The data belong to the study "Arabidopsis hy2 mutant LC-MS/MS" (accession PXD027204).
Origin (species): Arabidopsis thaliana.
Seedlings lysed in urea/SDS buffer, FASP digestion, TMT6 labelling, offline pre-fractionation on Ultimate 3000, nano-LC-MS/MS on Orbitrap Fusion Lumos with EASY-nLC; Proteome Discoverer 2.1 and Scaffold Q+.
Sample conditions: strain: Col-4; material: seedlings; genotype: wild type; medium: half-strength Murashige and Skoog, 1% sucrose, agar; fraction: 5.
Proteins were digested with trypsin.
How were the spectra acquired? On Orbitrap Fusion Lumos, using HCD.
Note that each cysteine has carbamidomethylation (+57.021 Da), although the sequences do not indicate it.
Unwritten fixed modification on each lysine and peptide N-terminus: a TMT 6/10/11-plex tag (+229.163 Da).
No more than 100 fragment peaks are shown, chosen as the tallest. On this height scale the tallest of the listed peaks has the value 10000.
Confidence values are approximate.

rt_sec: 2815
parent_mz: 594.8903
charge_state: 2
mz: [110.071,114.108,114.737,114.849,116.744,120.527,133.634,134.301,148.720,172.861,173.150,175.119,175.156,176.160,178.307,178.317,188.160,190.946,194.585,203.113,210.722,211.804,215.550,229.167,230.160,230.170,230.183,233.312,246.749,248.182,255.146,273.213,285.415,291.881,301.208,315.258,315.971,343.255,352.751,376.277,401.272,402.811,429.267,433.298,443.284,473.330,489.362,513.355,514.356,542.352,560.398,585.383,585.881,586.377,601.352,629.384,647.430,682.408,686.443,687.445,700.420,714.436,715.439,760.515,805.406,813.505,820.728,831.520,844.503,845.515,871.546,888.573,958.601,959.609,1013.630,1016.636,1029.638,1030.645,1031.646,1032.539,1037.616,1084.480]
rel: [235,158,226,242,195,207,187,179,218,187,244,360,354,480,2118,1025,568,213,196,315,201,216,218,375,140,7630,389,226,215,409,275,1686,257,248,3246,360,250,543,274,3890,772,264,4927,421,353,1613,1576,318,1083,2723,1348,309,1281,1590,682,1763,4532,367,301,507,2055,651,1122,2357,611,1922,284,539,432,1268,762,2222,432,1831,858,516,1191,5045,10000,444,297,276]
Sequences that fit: {"AQISALK": "99%"}
Formula: C48[13C]8H99N11[15N]2O14
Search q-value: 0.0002
Residues whose order the peaks leave open: none
Identified fragments:
whole tag: 230.170
b(2): 429.267
y(4): 647.430
y(1): 376.277
b(1): 301.208
b(3): 542.352
y(5): 760.515
y(6): 888.573
b(5): 700.420
b(6): 813.505
b(4): 629.384
a(1): 273.213
p-NH3++: 586.377
y(2): 489.362
y(3): 560.398
p-H2O++: 585.881
a(3): 514.356
a(2): 401.272
y(6)-NH3: 871.546
b(5)-H2O: 682.408